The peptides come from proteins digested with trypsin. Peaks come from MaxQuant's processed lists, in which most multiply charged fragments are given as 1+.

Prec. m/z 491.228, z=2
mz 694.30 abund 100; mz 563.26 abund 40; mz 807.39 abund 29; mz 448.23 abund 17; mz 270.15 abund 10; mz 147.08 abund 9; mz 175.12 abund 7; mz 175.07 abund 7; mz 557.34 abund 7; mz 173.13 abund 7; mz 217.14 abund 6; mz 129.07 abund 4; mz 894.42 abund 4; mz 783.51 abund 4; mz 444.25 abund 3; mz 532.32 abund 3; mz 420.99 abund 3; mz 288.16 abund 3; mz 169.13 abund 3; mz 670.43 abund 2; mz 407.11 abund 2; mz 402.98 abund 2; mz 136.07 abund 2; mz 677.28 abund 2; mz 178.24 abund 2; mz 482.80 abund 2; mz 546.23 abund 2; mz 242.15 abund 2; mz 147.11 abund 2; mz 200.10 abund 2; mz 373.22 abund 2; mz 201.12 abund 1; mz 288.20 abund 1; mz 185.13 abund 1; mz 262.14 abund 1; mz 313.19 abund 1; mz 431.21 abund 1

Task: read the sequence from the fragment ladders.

The precursor m/z of 491.228 at charge 2+ translates to a neutral mass of 980.441 Da.

Stepping through the y ions from the C-terminus, beginning from water plus a proton (19.018):
y1 175.12: +156.10 = R
y2 288.20: +113.08 = L/I
y3 448.23: +160.03 = C(+57.02)
y4 563.26: +115.03 = D
y5 694.30: +131.04 = M
y6 807.39: +113.09 = L/I
y7 894.42: +87.03 = S
From: last y ion; to: whole peptide (MH+); difference: 87.03 = S

b ladder as read from the N-terminus, with a proton (1.007) as the base:
b2 175.07: +174.06 = tentatively S + S
b3 288.16: +113.09 = L/I

The peptide matched here is SSIMDC(cam)LR; its mass is calculated as 980.442 Da. The ladders do not distinguish L from I.

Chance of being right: 99%
Labelled peaks:
y5 694.30
y4 563.26
y6 807.39
y3 448.23
b3-H2O 270.15
a2 147.08
y1 175.12
b2 175.07
int. SI-CO 173.13
y7 894.42
b3 288.16
int. MDC(cam) 407.11
y5-NH3 677.28
y4-NH3 546.23
int. SI 201.12
y2 288.20
y3-NH3 431.21